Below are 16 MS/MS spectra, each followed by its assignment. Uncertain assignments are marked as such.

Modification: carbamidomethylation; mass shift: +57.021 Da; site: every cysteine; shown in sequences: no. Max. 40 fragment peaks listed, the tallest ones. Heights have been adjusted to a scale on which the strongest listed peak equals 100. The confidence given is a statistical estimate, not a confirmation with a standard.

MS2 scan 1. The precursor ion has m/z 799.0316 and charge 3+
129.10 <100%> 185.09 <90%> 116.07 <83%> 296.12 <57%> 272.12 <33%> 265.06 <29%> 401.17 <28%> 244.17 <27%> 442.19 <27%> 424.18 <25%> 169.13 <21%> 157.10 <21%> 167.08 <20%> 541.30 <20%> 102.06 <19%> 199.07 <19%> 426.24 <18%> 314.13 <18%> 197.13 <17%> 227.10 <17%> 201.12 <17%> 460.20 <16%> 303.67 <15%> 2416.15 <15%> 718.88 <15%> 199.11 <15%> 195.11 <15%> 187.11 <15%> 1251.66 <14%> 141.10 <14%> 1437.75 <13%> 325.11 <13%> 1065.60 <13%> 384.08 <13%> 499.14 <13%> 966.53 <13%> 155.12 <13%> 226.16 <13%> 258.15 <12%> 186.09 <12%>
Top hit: not identified

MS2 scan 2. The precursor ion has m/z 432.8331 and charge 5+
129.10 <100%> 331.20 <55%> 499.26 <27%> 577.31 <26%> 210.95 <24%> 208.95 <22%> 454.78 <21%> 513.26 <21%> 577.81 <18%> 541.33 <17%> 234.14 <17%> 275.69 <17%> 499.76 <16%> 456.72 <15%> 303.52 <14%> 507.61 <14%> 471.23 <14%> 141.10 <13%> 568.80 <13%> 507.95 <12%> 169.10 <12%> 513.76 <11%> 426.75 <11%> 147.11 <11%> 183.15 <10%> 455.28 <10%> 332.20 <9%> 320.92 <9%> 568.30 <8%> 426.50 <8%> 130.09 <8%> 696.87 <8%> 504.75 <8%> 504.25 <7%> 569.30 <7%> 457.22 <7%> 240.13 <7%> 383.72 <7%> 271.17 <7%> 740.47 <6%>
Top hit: no confident match

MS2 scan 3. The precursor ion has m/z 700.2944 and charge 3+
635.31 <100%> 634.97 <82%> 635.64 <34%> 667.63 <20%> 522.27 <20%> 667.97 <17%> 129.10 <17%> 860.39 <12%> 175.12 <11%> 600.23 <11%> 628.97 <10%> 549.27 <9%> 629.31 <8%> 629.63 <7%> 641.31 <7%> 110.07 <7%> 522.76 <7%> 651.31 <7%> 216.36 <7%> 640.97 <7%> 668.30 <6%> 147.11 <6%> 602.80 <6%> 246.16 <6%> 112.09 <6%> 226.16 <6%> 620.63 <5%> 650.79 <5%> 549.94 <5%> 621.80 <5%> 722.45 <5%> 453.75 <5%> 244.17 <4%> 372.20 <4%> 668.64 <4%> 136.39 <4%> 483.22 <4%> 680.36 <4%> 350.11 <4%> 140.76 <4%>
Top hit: no peptide assigned

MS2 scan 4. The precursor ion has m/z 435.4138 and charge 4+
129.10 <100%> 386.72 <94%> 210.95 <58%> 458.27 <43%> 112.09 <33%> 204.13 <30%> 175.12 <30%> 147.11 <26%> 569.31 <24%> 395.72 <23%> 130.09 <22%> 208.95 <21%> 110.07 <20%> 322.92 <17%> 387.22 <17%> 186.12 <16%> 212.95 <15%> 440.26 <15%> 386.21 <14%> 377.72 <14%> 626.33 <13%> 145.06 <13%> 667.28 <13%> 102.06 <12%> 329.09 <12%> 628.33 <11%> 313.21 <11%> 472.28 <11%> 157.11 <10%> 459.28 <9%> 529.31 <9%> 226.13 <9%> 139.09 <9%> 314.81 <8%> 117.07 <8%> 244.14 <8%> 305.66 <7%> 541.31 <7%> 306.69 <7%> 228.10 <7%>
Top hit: S(+79.97)AT(+79.97)T(+79.97)QRLNATVT(+79.97)R (more likely than not, 65%); or S(+79.97)AT(+79.97)T(+79.97)QRLNAT(+79.97)VTR (less likely, 25%)
Localization is not certain.
Identified fragments (first sequence): y_1+ (175.12), y_3++ (228.10), y_1-H2O+ (157.11), y_4-H3PO4+ (458.27), y_5-H3PO4+ (529.31), a_2+ (210.95), y_4-H3PO4+ isotope (459.28)

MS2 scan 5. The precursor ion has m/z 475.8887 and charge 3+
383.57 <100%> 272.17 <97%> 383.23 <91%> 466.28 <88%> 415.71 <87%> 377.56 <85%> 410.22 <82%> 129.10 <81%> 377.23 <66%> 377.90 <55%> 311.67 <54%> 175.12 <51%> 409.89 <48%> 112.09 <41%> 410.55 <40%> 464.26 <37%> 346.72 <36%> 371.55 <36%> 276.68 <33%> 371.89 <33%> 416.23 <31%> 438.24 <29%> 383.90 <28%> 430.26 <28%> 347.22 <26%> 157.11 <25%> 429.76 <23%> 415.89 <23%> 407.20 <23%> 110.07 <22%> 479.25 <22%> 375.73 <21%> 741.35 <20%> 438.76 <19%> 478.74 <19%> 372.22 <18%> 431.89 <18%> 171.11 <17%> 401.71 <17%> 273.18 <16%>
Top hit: AEVPTAHPSPS(+79.97)PR (more likely than not, 65%); or AEVPTAHPS(+79.97)PSPR (less likely, 20%)
Localization is not certain.
Identified fragments (first sequence): y_1+ (175.12), y_2+ (272.17), y_1-H2O+ (157.11), y_3-H3PO4++ (171.11), y_4-H3PO4+ (438.24), y_8-H3PO4++ (415.89), imm(H) (110.07)

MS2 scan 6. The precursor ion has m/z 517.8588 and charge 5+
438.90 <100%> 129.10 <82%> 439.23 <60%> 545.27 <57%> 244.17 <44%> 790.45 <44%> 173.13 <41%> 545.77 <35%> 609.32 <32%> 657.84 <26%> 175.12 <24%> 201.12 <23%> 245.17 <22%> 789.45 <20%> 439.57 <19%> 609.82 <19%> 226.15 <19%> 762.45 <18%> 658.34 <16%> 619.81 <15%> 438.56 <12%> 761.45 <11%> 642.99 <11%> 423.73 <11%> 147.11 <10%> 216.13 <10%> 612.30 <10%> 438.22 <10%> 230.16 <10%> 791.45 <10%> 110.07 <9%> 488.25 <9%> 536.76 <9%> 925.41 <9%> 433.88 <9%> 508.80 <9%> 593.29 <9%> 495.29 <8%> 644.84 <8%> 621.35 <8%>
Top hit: no reliable match

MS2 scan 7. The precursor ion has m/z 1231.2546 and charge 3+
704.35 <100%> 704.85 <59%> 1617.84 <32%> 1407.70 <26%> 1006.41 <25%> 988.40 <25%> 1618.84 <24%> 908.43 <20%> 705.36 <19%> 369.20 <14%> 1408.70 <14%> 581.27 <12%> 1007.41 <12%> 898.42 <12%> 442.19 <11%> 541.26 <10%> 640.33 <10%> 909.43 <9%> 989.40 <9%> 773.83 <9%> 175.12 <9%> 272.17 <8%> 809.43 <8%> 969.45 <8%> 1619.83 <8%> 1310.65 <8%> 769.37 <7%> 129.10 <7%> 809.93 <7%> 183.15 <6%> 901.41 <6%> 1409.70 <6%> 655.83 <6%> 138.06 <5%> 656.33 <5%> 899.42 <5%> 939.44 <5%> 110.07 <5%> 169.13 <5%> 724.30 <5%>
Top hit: unidentified

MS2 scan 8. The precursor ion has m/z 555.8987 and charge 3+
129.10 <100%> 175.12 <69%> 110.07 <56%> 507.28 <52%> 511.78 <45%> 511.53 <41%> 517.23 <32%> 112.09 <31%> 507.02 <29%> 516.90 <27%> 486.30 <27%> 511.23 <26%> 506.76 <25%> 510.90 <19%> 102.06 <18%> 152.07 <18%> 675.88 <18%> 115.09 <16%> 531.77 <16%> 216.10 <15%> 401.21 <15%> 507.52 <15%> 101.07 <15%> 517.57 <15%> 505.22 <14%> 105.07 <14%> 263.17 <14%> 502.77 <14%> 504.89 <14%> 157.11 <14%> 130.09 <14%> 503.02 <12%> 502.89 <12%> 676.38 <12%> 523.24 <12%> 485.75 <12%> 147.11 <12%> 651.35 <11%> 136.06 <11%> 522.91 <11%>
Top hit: no reliable match

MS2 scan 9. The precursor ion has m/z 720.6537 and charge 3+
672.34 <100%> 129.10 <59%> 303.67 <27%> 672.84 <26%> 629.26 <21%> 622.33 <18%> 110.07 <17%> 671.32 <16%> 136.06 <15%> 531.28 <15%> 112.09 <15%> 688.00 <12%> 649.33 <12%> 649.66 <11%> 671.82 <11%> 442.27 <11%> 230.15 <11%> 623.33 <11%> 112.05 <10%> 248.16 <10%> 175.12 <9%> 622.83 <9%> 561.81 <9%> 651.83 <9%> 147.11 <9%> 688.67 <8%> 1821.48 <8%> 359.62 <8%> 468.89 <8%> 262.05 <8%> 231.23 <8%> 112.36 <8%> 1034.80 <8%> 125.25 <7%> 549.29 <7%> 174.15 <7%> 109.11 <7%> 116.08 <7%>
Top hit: no peptide assigned

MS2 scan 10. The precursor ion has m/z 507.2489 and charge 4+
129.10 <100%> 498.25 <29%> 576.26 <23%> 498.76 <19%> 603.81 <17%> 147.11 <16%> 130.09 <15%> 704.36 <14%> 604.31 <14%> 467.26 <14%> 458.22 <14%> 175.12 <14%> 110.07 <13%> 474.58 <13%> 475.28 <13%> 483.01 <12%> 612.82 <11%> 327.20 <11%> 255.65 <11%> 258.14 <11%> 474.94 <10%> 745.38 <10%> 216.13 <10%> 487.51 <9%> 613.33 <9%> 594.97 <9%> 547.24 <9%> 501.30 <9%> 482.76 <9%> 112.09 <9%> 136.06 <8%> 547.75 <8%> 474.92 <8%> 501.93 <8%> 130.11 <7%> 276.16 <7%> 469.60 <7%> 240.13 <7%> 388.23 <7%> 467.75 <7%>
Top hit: not identified

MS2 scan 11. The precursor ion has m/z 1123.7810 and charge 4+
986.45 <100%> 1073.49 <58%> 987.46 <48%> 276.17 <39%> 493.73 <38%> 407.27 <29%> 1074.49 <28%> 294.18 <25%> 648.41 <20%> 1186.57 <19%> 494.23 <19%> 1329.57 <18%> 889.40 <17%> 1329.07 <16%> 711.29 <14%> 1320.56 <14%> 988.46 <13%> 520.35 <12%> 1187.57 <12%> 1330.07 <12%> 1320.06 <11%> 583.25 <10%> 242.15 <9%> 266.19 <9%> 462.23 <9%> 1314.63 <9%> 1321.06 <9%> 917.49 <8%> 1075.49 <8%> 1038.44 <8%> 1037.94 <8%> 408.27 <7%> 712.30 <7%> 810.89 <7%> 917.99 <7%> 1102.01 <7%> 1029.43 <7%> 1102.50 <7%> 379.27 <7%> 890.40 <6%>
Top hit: no reliable match

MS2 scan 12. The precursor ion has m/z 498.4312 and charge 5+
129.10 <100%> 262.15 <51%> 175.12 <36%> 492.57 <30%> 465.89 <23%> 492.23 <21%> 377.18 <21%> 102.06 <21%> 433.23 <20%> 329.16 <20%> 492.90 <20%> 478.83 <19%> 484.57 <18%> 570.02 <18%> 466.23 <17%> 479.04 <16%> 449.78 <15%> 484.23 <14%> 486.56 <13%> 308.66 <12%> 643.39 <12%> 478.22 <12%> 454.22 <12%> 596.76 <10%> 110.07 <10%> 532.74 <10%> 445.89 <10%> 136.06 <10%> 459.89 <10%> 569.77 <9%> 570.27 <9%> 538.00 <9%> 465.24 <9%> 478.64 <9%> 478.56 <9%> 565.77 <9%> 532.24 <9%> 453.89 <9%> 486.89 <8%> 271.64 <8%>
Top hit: no confident match

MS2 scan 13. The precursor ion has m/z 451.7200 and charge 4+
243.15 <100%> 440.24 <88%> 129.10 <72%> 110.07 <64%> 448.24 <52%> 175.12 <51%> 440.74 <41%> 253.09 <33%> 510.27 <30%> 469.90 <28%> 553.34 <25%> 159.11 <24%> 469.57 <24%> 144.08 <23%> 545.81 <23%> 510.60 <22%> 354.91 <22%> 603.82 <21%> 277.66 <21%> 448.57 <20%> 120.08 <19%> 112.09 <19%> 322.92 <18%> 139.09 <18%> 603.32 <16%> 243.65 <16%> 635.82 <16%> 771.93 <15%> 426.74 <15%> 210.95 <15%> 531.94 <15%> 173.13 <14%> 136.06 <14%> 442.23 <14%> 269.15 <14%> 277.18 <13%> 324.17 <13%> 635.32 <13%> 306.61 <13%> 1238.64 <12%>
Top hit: not identified

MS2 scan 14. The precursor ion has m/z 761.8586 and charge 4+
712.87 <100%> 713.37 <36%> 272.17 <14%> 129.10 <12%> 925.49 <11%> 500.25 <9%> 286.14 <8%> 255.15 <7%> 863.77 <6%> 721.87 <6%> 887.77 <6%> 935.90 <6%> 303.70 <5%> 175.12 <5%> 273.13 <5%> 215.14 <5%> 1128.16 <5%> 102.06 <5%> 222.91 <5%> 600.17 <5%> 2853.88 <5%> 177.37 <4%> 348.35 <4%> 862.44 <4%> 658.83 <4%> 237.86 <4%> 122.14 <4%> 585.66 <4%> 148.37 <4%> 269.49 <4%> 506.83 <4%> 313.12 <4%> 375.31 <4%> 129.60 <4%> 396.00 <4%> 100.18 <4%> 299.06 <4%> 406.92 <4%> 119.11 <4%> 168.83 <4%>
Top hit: no reliable match

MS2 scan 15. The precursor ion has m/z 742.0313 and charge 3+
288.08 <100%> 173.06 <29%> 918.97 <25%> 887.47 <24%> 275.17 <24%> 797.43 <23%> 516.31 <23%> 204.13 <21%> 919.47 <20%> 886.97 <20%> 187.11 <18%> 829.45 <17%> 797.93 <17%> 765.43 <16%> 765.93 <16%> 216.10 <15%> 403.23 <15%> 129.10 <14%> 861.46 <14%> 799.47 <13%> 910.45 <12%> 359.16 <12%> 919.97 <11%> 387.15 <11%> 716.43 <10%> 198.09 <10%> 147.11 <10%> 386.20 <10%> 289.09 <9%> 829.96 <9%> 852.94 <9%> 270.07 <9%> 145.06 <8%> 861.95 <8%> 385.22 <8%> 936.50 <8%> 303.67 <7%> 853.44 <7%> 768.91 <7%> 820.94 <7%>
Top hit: no peptide assigned

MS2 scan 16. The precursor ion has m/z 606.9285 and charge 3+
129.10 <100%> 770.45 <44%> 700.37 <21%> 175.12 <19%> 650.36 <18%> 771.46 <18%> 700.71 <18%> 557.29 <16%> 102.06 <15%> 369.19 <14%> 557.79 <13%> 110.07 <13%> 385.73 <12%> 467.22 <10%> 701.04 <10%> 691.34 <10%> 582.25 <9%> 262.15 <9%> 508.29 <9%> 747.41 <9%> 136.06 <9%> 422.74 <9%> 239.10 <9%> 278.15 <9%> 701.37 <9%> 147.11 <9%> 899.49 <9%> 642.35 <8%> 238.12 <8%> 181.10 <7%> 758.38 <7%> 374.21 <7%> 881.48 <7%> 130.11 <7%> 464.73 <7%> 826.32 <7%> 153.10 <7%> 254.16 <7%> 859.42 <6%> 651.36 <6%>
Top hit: no confident match

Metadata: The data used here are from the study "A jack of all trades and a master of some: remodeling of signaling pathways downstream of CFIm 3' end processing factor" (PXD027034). Sample: Homo sapiens. The study examines the signalling pathways downstream of the mammalian 3' end processing factor CFIm. Human cell lines with siRNA knockdown or stable overexpression of CFIm25 (NUDT21) or CFIm68 (CPSF6) were profiled by multi-omics, including TMT-labelled proteome and phosphoproteome analysis. These runs are phosphopeptide-enriched TMT pools that each combine several conditions. Instrument: Q Exactive HF. Expect fragment mass errors of up to 0.5 m/z.